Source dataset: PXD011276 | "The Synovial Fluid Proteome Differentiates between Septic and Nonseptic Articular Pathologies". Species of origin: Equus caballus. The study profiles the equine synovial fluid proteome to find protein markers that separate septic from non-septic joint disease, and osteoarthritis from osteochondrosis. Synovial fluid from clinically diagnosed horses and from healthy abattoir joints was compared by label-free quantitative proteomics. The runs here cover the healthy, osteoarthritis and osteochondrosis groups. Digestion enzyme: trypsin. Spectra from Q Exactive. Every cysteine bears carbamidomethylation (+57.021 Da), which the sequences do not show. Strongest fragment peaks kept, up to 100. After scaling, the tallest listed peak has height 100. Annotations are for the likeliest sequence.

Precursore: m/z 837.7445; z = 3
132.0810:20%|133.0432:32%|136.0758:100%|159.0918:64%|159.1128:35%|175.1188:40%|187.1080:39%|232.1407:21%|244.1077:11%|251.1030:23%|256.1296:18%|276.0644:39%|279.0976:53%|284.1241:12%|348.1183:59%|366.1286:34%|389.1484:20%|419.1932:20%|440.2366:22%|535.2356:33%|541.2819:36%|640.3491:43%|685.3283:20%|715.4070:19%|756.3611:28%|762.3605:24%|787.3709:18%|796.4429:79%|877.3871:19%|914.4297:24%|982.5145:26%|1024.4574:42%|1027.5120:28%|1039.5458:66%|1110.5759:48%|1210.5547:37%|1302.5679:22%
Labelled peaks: y1 +R at 175.1188, y2 +G at 232.1407, y4 +HA at 440.2366, y5 +T at 541.2819, y6 +V at 640.3491, y8 +GV at 796.4429, y9 +W at 982.5145, y10 +G at 1039.5458, y11 +A at 1110.5759, b6 at 685.3283, b7 +A at 756.3611, b9 +GT at 914.4297, b10 +L at 1027.5120, b12 +CD at 1302.5679, internal GW at 244.1077, internal CD at 276.0644, internal LCD at 389.1484, immonium C(cam) at 133.0432, immonium W at 159.0918
Peptide candidates:
  QDRDVAAGTLCDVAGWGVVTHAGR, probability 0.99
Formula: C105H167N35O35S | Calculated monoisotopic mass: 2510.2085 Da | Mass error: +1.3 ppm | Cleavages seen: 14 of 23 | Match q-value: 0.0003 | Protein match: Complement factor D (A0A3Q2LBP6) | Protein positions: 298-321 | Measured neutral mass: 2510.212 Da | Stretches of unproven order: Q1-A6, G8-T9, C11-D12, G17-V18, H21-A22